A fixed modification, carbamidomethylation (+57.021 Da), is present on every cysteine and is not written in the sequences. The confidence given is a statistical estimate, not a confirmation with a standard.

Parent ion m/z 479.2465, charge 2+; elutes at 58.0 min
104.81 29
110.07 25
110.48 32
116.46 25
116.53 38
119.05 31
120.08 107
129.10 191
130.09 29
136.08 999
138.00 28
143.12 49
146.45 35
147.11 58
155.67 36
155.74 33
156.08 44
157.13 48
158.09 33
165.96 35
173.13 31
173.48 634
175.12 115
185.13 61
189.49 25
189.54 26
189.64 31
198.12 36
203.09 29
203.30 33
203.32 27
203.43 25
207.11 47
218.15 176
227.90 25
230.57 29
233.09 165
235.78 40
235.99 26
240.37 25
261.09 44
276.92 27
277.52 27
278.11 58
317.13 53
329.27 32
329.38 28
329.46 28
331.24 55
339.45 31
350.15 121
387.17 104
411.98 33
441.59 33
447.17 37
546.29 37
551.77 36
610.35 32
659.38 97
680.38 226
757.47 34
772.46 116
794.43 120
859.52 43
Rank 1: YNAMFLAK
Assignment confidence: 99%
Runners-up: none close
Modifications: none
Chemical formula: C45H68N10O11S
Calculated monoisotopic mass: 956.4790 Da
Bonds covered: 5 of 7
Source protein: Methyl-accepting chemotaxis protein, putative (DVU_2309, Q729P1)
Peak identities: 136.08 [immonium Y], 680.38 [y(6)], 129.10 [y(1)-18], 218.15 [y(2)], 350.15 [internal AMF], 794.43 [y(7)], 120.08 [immonium F], 278.11 [b(2)], 147.11 [y(1)], 331.24 [y(3)], 317.13 [internal NAM], 261.09 [b(2)-17], 130.09 [y(1)-17]

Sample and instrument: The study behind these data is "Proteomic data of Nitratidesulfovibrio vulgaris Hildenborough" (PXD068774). Sample: Nitratidesulfovibrio vulgaris str. Hildenborough. Conditions of this sample: strain: Hildenborough DSM 644; material: whole cell pellet; treatment: no sulfamethoxazole; dose: 0 µM; medium: hydrogen, acetate, sulfate; time: day 31, late stationary phase; extract: tryptic digest of crude extract. Proteins were subjected to digestion with trypsin. Acquisition: HCD on Orbitrap Fusion.